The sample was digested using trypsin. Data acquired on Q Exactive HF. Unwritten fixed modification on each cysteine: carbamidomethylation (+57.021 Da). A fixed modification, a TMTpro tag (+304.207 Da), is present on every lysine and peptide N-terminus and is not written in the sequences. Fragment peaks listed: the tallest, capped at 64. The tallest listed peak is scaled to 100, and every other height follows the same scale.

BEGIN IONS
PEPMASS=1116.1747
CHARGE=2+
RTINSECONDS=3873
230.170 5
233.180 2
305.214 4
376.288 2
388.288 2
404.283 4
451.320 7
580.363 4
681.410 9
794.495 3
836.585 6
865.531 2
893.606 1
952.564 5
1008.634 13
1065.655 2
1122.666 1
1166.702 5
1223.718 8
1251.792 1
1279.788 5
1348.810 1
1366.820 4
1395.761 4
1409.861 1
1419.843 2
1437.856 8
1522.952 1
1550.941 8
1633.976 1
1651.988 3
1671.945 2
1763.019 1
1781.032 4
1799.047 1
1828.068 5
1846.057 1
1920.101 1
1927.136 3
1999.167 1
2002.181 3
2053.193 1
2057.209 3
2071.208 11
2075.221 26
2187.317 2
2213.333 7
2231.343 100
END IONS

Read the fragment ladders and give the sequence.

From precursor m/z 1116.1747 and charge 2+, the neutral mass comes to 2230.335 Da.

The y series goes from the C-terminus, and its starting value is water plus a proton (19.018):
y1 451.320: +432.302 = K(+304.21)
y2 580.363: +129.043 = E
y3 681.410: +101.047 = T
y4 794.495: +113.085 = L/I
y5 865.531: +71.036 = A
y6 952.564: +87.033 = S
y(n) 1223.718: +271.154 = an open gap
y(n) 1395.761: +172.043 = perhaps D + G (order unknown)
y(n) 1828.068: +432.307 = K(+304.21)
Taking the last y ion from MH+ leaves 403.27 = V with the terminal +304.21

Beginning at a proton (1.007), read the b ions from the N-terminus:
b1 404.283: +403.276 = V with the terminal +304.21
b2 836.585: +432.302 = K(+304.21)
b3 893.606: +57.021 = G
b4 1008.634: +115.028 = D
b5 1065.655: +57.021 = G
b6 1166.702: +101.047 = T
b7 1279.788: +113.086 = L/I
b8 1366.820: +87.032 = S
b9 1437.856: +71.036 = A
b10 1550.941: +113.085 = L/I
b11 1651.988: +101.047 = T
b12 1781.032: +129.044 = E
Whole peptide (MH+, less water) minus the last b ion: 432.30 = K(+304.21)

The peptide comes out as VKGDGTISAITEK, calculated mass 2230.335 Da. The masses do not tell L from I, so that choice is not read from the ladders.

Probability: 99%
Peak assignments:
305.214,tag ion
376.288,a1
404.283,b1
451.320,y1
580.363,y2
681.410,y3
794.495,y4
836.585,b2
865.531,y5
893.606,b3
952.564,y6
1008.634,b4
1065.655,b5
1166.702,b6
1223.718,y9
1251.792,a7
1279.788,b7
1348.810,b8-H2O
1366.820,b8
1395.761,y11
1409.861,a9
1419.843,b9-H2O
1437.856,b9
1522.952,a10
1550.941,b10
1633.976,b11-H2O
1651.988,b11
1763.019,b12-H2O
1781.032,b12
1828.068,y12
2231.343,p